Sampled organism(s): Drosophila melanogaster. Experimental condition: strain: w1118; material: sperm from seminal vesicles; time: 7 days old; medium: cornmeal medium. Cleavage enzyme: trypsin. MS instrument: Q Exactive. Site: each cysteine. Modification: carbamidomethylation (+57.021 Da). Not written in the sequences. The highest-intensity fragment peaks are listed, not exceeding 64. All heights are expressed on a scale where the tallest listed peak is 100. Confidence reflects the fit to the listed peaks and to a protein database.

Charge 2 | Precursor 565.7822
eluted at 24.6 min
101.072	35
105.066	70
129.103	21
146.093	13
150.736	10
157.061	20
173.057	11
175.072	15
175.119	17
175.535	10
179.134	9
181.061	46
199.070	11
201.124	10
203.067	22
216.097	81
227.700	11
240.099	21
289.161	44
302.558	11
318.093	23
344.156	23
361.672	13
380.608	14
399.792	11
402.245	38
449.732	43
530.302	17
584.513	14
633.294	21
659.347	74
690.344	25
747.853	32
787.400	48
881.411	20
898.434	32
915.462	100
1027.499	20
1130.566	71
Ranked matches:
- SQQQEQINR: 99%
Molecular formula: C44H75N17O18
Monoisotopic mass: 1129.5476 Da
Explained intensity: 46%
Backbone bonds with an ion: 7 of 8
What each peak is: Imm-Q at 101.072; y1 at 175.119; b2-NH3 at 199.070; b2 at 216.097; y2 at 289.161; b3 at 344.156; y3 at 402.245; y4 at 530.302; y5 at 659.347; y6 at 787.400; y7-NH3 at 898.434; y7 at 915.462